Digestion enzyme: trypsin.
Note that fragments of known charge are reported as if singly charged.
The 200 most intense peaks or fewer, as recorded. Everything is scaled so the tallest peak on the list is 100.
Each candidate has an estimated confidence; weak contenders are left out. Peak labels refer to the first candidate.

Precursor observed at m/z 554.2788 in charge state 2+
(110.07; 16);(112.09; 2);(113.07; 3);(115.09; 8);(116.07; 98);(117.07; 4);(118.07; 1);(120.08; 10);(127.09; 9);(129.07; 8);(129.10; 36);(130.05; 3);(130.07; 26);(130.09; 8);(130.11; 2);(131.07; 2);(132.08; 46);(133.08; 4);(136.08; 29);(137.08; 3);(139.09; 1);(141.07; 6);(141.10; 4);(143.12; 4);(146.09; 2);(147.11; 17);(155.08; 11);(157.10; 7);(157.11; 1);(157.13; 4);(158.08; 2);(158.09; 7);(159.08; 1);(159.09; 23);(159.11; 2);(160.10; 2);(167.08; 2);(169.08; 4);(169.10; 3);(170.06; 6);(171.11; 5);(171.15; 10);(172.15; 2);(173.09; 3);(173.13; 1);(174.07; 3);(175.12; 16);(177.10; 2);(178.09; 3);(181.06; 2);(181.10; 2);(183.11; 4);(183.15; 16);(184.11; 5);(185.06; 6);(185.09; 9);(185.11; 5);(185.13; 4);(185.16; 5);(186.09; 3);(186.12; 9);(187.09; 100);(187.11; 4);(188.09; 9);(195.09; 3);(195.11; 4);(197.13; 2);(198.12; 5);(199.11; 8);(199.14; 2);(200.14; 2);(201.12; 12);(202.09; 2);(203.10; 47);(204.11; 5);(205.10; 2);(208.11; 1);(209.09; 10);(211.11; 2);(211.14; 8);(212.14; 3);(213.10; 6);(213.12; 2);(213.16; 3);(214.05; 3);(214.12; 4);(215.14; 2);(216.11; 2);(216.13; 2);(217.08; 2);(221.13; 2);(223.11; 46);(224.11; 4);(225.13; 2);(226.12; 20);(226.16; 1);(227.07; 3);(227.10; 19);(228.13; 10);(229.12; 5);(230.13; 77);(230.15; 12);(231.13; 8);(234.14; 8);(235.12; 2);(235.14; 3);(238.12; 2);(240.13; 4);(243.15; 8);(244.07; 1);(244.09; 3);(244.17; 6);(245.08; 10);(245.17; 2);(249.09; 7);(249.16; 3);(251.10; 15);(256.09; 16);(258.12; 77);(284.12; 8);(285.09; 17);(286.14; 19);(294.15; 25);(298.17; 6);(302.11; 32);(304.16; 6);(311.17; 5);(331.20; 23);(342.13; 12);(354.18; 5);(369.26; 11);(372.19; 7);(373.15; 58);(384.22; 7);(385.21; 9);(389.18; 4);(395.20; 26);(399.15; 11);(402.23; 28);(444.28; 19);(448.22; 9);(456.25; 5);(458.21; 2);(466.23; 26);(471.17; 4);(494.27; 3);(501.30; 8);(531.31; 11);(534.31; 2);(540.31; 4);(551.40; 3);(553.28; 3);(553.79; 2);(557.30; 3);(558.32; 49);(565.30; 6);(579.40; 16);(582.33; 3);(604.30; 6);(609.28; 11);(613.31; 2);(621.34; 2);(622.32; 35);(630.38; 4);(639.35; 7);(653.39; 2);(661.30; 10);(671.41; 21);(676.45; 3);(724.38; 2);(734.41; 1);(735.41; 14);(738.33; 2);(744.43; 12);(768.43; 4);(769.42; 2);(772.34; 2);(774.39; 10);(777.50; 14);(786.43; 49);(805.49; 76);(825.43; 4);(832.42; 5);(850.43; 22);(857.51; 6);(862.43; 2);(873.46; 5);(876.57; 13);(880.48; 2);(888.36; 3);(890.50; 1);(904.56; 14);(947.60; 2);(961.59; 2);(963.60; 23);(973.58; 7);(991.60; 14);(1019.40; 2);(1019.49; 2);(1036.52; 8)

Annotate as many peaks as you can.
147.11: y1 +K
294.15: y2 +M[Oxidation]
395.20: y3 +T
466.23: y4 +A
565.30: y5 +V
622.32: y6 +G
735.41: y7 +I
850.43: y8 +D
1036.52: y9 +W
258.12: b2 +AW
373.15: b3 +D
129.10: y1-H2O
130.09: y1-NH3
230.15: y2-CH4SO
331.20: y3-CH4SO
402.23: y4-CH4SO
448.22: y4-H2O
501.30: y5-CH4SO
558.32: y6-CH4SO
671.41: y7-CH4SO
786.43: y8-CH4SO
832.42: y8-H2O
1019.49: y9-NH3
230.13: a2
228.13: int. GVA
286.14: int. DIG
385.21: int. DIGV
159.09: immonium W
160.10: immonium W isotope
231.13: a2 isotope

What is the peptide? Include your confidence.
1) AWDIGVATM[Oxidation]K (99%)

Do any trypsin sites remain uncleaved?
None present.

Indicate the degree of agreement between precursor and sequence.
The error is 0.0 ppm, given a calculated m/z of 554.2788.

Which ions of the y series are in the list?
y1, y2, y3, y4, y5, y6, y7, y8 and y9.

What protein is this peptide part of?
peptidylprolyl isomerase (LOC118269798, A0A2H1W3B0, Spodoptera frugiperda), residues 73 to 82 (other genes whose proteins hold it: 1).